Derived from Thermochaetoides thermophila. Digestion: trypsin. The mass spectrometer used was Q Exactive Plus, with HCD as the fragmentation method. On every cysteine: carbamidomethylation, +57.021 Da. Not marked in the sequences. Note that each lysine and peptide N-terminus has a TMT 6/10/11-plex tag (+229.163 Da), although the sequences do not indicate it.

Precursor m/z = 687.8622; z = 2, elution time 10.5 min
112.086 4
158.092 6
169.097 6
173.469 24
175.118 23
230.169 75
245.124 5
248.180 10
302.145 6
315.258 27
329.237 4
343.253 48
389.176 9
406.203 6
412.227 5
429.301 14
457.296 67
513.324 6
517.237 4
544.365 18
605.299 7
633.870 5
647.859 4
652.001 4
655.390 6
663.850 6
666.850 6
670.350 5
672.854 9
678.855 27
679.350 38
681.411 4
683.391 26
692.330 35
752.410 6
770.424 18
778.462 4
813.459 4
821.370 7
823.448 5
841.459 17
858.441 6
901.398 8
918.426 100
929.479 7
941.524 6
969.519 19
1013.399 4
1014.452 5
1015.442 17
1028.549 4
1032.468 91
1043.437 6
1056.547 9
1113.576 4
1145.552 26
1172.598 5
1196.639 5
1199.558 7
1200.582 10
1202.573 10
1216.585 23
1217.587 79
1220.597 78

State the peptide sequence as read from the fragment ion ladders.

Since the precursor at m/z 687.8622 has charge 2+, its neutral mass is 1373.710 Da.

Here is the y series, read from the C-terminus and starting from water plus a proton (19.018):
y1 175.118: +156.100 = R
y(n) 406.203: +231.085 = a mass that would fit A + C(+57.02)
y(n) 605.299: +199.096 = a mass that would fit A + Q
y(n) 692.330: +87.031 = S
y(n) 821.370: +129.040 = E
y(n) 918.426: +97.056 = P
y(n) 1032.468: +114.042 = N
From the last y ion to the intact peptide (MH+): 342.25 = L/I with the terminal +229.16

b ladder from the N-terminus, baseline proton = 1.007:
b1 343.253: +342.246 = L/I with the terminal +229.16
b2 457.296: +114.043 = N
b4 683.391: +226.095 = a mass that would fit E + P
b5 770.424: +87.033 = S
b6 841.459: +71.035 = A
b7 969.519: +128.060 = Q
b8 1056.547: +87.028 = S
b9 1113.576: +57.029 = G
Mass difference, last b ion to MH+ minus H2O: 243.13 = a mass that would fit R + S

Across the two ladders, b 1113.576 to the complement of y 175.118: 87.03 = S

Sequence matched: LNPESAQSGSR (theoretical mass 1373.710 Da). The masses do not tell L from I, so that choice is not read from the ladders.

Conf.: very high
Annotation:
- y9, 918.426
- y10, 1032.468
- tag ion, 230.169
- b2, 457.296
- b1, 343.253
- precursor-NH3^2+, 679.350
- y7, 692.330
- a1, 315.258
- precursor-H2O^2+, 678.855
- b4, 683.391
- y1, 175.118
- b7, 969.519
- b5, 770.424
- y10-NH3, 1015.442
- b6, 841.459
- a2, 429.301
- b8, 1056.547
- y4-NH3, 389.176
- y9-NH3, 901.398
- y8, 821.370
- y6, 605.299
- y3-NH3, 302.145
- y4, 406.203
- a7, 941.524
- y1-NH3, 158.092
- b5-H2O, 752.410
- y2-NH3, 245.124
- b6-H2O, 823.448
- y10-H2O, 1014.452
- b9, 1113.576
- a8, 1028.549
- a6, 813.459
- imm(R-NH3), 112.086
- y5-NH3, 517.237